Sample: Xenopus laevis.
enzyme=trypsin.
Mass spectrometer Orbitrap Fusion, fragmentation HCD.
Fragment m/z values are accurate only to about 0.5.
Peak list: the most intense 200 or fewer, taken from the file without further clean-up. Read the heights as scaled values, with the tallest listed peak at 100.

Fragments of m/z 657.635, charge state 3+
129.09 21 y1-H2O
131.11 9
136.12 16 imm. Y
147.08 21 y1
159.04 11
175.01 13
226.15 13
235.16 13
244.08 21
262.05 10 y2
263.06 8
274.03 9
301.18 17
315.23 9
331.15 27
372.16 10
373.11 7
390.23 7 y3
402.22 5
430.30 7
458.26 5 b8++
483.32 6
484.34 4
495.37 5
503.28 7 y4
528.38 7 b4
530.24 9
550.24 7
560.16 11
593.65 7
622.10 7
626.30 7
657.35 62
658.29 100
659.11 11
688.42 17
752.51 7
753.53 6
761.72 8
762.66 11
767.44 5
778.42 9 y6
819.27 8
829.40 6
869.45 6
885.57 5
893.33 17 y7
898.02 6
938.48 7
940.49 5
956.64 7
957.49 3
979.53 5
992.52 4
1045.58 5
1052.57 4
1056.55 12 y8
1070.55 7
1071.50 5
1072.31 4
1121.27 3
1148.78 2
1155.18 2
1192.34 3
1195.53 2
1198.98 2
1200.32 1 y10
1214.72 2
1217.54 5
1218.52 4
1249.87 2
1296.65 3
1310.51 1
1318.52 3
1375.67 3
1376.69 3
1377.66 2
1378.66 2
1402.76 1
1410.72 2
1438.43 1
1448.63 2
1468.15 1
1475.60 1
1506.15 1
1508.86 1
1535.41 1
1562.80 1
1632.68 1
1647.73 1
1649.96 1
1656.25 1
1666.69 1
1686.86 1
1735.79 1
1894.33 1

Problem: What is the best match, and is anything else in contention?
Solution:
1. IHYNKDGSYDM(ox)QIQDK (98%)